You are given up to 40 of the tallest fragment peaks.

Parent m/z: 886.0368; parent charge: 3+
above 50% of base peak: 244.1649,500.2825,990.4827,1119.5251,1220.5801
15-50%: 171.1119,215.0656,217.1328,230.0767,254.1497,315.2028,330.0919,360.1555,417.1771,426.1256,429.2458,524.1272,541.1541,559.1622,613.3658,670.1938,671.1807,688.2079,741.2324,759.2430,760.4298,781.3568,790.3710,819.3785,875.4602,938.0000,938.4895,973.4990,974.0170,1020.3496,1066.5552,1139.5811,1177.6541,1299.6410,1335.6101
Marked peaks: 215.0656 b2; 230.0767 int DN; 244.1649 y2; 315.2028 y3; 330.0919 b3; 360.1555 int PFD; 417.1771 int GPFD; 426.1256 b4-H2O; 429.2458 y4; 500.2825 y5; 541.1541 b5-H2O; 559.1622 b5; 613.3658 y6; 670.1938 b6-H2O; 671.1807 b6-NH3; 688.2079 b6; 741.2324 b7-H2O; 759.2430 b7; 760.4298 y7; 781.3568 y14-H2O++; 790.3710 y14++; 875.4602 y8; 990.4827 y9; 1020.3496 b9; 1119.5251 y10; 1220.5801 y11; 1335.6101 y12
Possible identities:
1. [Formyl]-ADDNDEANFGPFDTEDDFLANAPK (fair, 80%)

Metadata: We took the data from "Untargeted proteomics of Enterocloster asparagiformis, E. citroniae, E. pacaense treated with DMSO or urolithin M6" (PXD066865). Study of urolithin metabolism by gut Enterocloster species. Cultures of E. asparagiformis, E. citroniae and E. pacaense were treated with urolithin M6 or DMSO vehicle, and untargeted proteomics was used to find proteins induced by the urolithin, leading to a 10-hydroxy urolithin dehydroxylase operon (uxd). The sample: material: cell lysate; treatment: vehicle (DMSO); time: 4 h. Protease: trypsin. The data come from Orbitrap Fusion.